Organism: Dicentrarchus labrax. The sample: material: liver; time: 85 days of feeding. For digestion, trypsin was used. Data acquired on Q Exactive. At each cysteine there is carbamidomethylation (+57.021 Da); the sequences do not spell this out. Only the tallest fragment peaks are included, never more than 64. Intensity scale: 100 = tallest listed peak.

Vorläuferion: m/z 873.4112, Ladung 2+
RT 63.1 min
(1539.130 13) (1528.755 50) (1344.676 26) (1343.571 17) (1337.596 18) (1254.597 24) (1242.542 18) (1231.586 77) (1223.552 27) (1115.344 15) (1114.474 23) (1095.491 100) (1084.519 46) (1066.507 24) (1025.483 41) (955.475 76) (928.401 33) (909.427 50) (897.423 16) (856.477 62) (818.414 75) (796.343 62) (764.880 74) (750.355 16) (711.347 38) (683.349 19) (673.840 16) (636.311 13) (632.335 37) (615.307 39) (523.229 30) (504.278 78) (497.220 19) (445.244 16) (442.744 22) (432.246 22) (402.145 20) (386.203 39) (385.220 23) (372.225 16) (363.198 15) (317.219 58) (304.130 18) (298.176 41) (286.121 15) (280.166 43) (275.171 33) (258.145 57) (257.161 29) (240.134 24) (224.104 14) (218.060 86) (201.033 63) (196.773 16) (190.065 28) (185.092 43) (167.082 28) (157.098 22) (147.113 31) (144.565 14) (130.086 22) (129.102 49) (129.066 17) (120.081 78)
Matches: {"GCPSLFEHWQTQQK": "99%"}
Modified residues: only the fixed ones
Mass error: +5.0 ppm
Share of listed intensity explained: 63%
Bond coverage: 11 of 13
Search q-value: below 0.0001
Order not fixed by the main ion series: G1-C2, P3-S4
Annotated peaks: immonium F = 120.081 | y1-H2O = 129.102 | y1-NH3 = 130.086 | y1 = 147.113 | internal PS-CO = 157.098 | internal PS-H2O = 167.082 | internal PS = 185.092 | a2 = 190.065 | b2 = 218.060 | y2-H2O = 257.161 | y2-NH3 = 258.145 | y2 = 275.171 | internal PSL-H2O = 280.166 | internal PSL = 298.176 | y3-H2O = 385.220 | y3-NH3 = 386.203 | b4 = 402.145 | internal PSLF = 445.244 | b5-H2O = 497.220 | y4 = 504.278 | y5-NH3 = 615.307 | y5 = 632.335 | internal PSLFEH = 711.347 | y12++ = 764.880 | y6 = 818.414 | b8 = 928.401 | y7 = 955.475 | y8-H2O = 1066.507 | y8 = 1084.519 | b9 = 1114.474 | y9 = 1231.586 | b10 = 1242.542 | b11 = 1343.571 | y10 = 1344.676 | y12 = 1528.755
Probably co-isolated: SSFSNQGEICLCTSR [z=2] - y3 = 363.198 | y4 = 523.229 | y5 = 636.311 | y6 = 796.343 | y7 = 909.427 | y9 = 1095.491 | y10 = 1223.552 | y11 = 1337.596